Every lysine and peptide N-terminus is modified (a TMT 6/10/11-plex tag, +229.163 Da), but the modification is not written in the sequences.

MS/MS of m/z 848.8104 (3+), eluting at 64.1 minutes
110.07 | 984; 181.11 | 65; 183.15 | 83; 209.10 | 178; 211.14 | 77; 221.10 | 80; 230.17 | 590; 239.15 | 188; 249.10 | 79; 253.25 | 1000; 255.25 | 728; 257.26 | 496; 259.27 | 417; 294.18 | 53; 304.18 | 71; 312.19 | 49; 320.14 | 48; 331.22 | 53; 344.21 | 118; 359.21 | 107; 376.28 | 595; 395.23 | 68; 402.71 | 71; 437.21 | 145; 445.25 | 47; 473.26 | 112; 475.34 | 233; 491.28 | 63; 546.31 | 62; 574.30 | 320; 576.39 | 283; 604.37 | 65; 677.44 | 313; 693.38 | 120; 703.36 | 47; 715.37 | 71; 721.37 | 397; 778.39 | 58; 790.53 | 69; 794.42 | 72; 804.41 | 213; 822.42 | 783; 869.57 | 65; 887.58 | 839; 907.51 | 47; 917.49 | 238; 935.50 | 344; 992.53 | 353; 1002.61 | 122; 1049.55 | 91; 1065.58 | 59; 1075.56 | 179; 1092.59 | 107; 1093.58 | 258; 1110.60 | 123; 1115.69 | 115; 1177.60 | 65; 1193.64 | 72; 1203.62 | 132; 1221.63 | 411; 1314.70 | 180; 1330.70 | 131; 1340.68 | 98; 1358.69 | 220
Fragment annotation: 110.07 (H immonium); 181.11 (int(HA-CO)); 183.15 (int(PL-CO)); 209.10 (int(HA)); 211.14 (int(PL)); 230.17 (whole tag); 294.18 (int(PLT-H2O)); 312.19 (int(PLT)); 331.22 (a1); 359.21 (b1); 376.28 (y1); 437.21 (int(HALD)); 473.26 (b2); 475.34 (y2); 546.31 (a3); 574.30 (b3); 576.39 (y3); 677.44 (y4); 693.38 (a4); 703.36 (b4-H2O); 715.37 (b11++); 721.37 (b4); 790.53 (y5); 794.42 (a5); 804.41 (b5-H2O); 822.42 (b5); 869.57 (y6-H2O); 887.58 (y6); 907.51 (a6); 917.49 (b6-H2O); 935.50 (b6); 992.53 (b7); 1002.61 (y7); 1065.58 (a8); 1075.56 (b8-H2O); 1093.58 (b8); 1115.69 (y8); 1193.64 (a9); 1203.62 (b9-H2O); 1221.63 (b9); 1330.70 (a10); 1340.68 (b10-H2O); 1358.69 (b10)
Proposed peptides: {"ENTFTLGTQHALDPLTTVK": "secure, 99%"}
Bonds covered: 18 of 18; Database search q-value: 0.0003; Order not fixed by the main ion series: none

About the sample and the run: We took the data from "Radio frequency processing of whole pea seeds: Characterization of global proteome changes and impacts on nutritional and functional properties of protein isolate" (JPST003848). Sampled organism(s): Lathyrus oleraceus subsp. oleraceus. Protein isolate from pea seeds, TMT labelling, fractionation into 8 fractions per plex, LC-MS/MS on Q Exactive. The sample: material: seed protein isolate. The digest was prepared with trypsin. Spectra were acquired on Q Exactive.